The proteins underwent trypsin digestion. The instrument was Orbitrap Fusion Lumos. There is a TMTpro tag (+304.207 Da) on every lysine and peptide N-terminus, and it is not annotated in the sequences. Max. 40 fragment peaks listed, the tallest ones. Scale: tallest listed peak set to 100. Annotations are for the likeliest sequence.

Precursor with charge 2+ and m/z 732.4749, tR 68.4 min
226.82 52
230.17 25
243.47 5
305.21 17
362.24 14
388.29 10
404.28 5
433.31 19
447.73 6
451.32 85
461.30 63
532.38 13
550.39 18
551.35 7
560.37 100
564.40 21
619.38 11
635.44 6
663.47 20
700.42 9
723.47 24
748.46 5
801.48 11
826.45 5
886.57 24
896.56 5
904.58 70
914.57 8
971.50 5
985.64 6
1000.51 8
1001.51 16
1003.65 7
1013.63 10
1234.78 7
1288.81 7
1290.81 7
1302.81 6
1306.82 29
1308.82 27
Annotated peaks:
y1 451.32
y2 550.39
y3 663.47
y5 904.58
y6 1003.65
b1 362.24
b2 461.30
b3 560.37
b5 801.48
b6 914.57
b7 1013.63
b6-H2O 896.56
a2 433.31
a3 532.38
a6 886.57
a7 985.64
precursor-H2O²⁺ 723.47
intact tag 305.21
Best candidate: GVVP(ox)QLVK
ID confidence: moderate
Other contenders: -